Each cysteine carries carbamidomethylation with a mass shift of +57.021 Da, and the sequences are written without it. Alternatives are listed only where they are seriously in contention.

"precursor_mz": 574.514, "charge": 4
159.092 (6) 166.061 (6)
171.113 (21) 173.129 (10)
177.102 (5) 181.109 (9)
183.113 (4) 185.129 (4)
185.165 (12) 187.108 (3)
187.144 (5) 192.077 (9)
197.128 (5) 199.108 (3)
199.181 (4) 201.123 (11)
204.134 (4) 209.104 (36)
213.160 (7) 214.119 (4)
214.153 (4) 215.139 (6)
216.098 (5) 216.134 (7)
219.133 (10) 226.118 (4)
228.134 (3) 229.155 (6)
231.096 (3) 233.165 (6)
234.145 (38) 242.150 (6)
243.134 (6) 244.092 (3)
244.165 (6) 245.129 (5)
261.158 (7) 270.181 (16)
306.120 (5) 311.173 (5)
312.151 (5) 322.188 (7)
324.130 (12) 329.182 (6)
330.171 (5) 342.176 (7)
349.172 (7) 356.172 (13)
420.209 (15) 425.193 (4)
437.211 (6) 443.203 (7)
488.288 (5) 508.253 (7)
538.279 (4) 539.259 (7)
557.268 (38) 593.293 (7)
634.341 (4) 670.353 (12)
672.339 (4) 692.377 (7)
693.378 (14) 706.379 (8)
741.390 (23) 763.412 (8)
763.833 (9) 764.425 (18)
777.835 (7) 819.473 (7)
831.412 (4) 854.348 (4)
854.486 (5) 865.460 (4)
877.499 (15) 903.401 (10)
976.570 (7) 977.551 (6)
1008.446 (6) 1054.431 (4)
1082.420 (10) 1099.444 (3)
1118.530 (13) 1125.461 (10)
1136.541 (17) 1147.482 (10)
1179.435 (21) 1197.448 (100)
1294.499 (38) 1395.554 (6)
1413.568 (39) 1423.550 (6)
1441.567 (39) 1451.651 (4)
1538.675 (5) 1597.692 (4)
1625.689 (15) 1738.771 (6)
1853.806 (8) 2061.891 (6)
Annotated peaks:
mz,ion
234.145,y2 +SK
349.172,y3 +D
420.209,y4 +A
557.268,y5 +H
670.353,y6 +I
741.390,y7 +A
1451.651,y13
1538.675,y14 +S
209.104,b2 +AH
356.172,b3 +F
443.203,b4 +S
1082.420,b10
1197.448,b11 +D
1294.499,b12 +P
1441.567,b13 +F
777.835,b14(2+) +I
1625.689,b15 +A
1738.771,b16 +I
2061.891,b19 +HAD
216.134,y2-H2O
539.259,y5-H2O
425.193,b4-H2O
538.279,b5-H2O
1179.435,b11-H2O
1423.550,b13-H2O
181.109,a2
1054.431,a10
1413.568,a13
1597.692,a15
173.129,int. SI-CO
183.113,int. SI-H2O
185.129,int. IA
201.123,int. SI
233.165,int. FI-CO
245.129,int. PF
261.158,int. FI
322.188,int. AIH
324.130,int. HAD
437.211,int. IHAD
Best candidate: AHFSISNSAEDPFIAIHADSK + a calcium ion in place of two protons (+37.947 Da) (site open)
Reliability: highly likely, 90%
Measured neutral mass: 2294.027 Da

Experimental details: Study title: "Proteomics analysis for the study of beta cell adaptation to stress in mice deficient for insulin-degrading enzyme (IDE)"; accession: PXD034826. Source species: Mus musculus. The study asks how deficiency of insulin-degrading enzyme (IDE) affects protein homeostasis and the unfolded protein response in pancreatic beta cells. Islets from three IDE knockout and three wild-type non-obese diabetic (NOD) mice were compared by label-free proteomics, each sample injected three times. The sample: strain: NOD; material: pancreatic islets. Enzyme used for proteolysis: trypsin. Mass spectrometer: timsTOF. Multiply charged fragments may be listed at their singly charged m/z, since the data were charge-deconvoluted.